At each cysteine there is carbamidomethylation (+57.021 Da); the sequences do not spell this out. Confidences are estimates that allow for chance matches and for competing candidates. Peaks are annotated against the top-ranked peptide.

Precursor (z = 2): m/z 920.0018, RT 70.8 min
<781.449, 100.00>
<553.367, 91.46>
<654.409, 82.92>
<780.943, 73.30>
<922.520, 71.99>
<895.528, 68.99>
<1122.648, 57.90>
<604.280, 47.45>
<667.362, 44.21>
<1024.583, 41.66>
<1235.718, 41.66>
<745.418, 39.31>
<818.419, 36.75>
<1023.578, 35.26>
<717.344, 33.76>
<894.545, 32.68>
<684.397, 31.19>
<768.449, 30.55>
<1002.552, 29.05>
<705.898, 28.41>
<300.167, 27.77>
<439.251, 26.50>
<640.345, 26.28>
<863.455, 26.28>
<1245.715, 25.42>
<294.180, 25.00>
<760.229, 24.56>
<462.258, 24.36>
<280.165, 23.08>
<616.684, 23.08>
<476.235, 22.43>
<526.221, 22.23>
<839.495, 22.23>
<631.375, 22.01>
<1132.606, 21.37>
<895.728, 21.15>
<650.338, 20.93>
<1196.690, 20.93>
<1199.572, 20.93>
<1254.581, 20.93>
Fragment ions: 684.397 y7 | 894.545 y9 +PI | 1023.578 y10 +E | 1122.648 y11 +V | 1235.718 y12 +I | 780.943 y15^2 +PEV | 604.280 b5 | 439.251 int(PEVI) | 667.362 int(PEVIVE) | 781.449 y15^2 13C | 1024.583 y10 13C
Best match: MFPEVIVEPIPIGQAAK, fairly confident
Calculated monoisotopic mass: 1838.0012 Da; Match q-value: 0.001; Observed mass: 1837.989 Da; Specificity: one end was not made by the enzyme; Stretches of unproven order: M1-F2, P3-V5, P9-I10, P11-K17

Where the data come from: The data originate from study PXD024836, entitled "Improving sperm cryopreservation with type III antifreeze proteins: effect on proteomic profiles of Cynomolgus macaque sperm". Sample details: organism: Macaca fascicularis; material: sperm. Peptides were produced with trypsin as the protease. The mass spectrometer used for acquisition was timsTOF Pro.